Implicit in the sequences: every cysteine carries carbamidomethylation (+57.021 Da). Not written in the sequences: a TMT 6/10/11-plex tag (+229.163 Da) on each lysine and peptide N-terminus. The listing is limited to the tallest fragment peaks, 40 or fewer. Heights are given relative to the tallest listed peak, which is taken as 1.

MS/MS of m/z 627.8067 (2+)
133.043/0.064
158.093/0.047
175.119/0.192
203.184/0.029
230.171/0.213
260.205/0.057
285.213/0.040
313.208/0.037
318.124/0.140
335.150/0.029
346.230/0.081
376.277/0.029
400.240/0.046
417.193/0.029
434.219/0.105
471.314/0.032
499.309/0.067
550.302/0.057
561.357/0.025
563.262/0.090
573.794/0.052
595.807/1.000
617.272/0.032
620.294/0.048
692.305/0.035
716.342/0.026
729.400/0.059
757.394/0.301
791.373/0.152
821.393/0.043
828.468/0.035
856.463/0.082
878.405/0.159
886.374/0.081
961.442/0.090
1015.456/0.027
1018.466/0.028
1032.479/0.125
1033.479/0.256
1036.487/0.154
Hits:
1. M[+15.9949]SVEEVCR, probability 0.99
Chemical formula: C47[13C]4H88N13[15N]O18S2 | Intensity explained: 67% | Backbone bonds with an ion: 7 of 7 | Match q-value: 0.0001 | Protein match: Sodium/potassium-transporting ATPase subunit alpha-3 (Atp1a3, Q6PIC6) | Precursor neutral mass: 1253.599 Da
Interpreted peaks:
595.81 → precursor-CH4SO++
757.39 → b_5-CH4SO+
230.17 → tag ion
175.12 → y_1+
878.41 → y_7+
791.37 → y_6+
318.12 → y_2-NH3+
434.22 → y_3+
563.26 → y_4+
856.46 → b_6-CH4SO+
499.31 → b_3-CH4SO+
133.04 → imm. C(cam)
158.09 → y_1-NH3+
400.24 → b_2-CH4SO+
821.39 → b_5+
692.31 → y_5+
335.15 → y_2+
417.19 → y_3-NH3+

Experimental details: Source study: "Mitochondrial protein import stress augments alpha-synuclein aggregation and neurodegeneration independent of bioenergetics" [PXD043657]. Sample: Mus musculus. Conditions of this sample: material: spinal cord, Triton X-100 insoluble fraction; extract: 0.5% Triton X-100 insoluble fraction. Digestion of the proteins employed trypsin. MS/MS acquired on Orbitrap Fusion Lumos.